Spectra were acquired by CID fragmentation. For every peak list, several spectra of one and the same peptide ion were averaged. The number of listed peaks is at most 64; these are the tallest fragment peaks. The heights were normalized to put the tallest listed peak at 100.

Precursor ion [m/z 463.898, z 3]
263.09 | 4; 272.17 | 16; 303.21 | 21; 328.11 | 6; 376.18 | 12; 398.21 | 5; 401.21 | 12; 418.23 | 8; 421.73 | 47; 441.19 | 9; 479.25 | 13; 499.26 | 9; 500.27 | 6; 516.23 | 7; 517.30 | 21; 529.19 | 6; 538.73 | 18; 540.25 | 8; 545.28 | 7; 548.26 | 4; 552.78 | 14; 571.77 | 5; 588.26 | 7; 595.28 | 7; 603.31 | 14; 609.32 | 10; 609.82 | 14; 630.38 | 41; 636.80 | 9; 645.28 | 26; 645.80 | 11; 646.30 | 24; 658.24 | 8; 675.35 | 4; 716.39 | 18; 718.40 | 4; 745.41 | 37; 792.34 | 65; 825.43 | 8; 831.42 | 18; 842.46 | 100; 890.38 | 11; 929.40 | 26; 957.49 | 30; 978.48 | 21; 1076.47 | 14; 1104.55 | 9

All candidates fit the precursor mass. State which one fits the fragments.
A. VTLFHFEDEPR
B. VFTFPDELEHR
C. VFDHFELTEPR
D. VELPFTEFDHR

The answer is A, VTLFHFEDEPR. Counting the matched b and y ions gives 10 for A, 1 for B, 4 for C and 1 for D.

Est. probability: 99%
Matched peaks: y2 (272.17), LFH internal (398.21), y3 (401.21), TLFH internal (499.26), y4 (516.23), HFED internal (529.19), y8^2 (538.73), LFHF internal (545.28), y9^2 (595.28), y10-H2O^2 (636.80), y5 (645.28), y10^2 (645.80), y6 (792.34), y7 (929.40), y8 (1076.47)